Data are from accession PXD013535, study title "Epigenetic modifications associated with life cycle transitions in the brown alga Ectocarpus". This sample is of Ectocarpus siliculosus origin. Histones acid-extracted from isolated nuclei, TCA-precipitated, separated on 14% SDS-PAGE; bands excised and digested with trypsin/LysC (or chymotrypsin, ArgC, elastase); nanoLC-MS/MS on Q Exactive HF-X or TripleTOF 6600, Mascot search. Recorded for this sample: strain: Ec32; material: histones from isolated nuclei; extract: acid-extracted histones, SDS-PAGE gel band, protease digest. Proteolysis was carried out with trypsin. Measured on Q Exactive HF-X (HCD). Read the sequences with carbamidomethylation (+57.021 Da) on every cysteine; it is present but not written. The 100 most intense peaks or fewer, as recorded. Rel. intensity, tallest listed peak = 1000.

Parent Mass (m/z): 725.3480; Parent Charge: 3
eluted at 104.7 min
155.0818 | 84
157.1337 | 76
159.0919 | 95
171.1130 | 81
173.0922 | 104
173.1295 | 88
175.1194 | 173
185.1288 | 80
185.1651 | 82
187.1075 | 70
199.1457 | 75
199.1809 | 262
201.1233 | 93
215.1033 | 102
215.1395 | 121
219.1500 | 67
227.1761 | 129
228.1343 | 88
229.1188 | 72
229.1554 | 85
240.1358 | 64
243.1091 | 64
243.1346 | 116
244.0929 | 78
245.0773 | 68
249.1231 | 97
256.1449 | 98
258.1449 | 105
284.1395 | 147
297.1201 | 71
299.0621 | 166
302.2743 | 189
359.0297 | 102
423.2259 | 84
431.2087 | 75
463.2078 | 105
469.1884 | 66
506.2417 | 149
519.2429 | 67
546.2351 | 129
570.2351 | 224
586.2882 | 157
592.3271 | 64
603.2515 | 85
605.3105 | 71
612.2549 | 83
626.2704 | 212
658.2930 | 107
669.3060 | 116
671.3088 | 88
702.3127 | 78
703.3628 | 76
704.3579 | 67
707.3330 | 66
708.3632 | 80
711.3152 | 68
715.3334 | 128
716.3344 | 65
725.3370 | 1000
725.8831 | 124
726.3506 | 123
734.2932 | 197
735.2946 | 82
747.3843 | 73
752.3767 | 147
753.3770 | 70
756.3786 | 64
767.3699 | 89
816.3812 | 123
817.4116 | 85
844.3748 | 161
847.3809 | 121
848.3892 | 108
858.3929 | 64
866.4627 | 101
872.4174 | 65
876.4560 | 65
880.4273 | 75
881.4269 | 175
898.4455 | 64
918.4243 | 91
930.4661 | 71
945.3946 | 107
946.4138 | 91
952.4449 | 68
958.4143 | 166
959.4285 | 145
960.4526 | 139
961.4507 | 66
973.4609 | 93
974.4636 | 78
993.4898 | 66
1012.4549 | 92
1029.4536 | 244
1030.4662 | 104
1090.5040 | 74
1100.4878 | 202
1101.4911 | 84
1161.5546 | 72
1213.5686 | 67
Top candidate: VDLDGNGLINFAEFVTM[Oxidation]M[Oxidation]R, 90%
Theoretical neutral mass: 2173.0184 Da | Error: +1.7 ppm | Backbone bonds with an ion: 7 of 18 | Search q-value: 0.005 | Protein: Calmodulin (Esi_0019_0013, D8LH46) | Protein's organism: Ectocarpus siliculosus
What each peak is: 175.12 [y1] | 469.19 [y3] | 570.24 [y4] | 669.31 [y5] | 816.38 [y6] | 752.38 [y12++] | 215.10 [b2] | 671.31 [b7] | 506.24 [y4-CH4SO] | 605.31 [y5-CH4SO] | 881.43 [y7-CH4SO] | 1213.57 [y10-CH4SO] | 1029.45 [y18-NH3++] | 767.37 [b8-NH3] | 880.43 [b9-NH3] | 993.49 [b10-H2O] | 187.11 [a2]
Probable co-eluting peptide: LLPWFDGMLAANEEYFEK, charge 3, m/z 725.02; its peaks: 227.18 [b2] | 423.23 [y3] | 586.29 [y4] | 715.33 [y5] | 844.37 [y6] | 958.41 [y7] | 1100.49 [y9]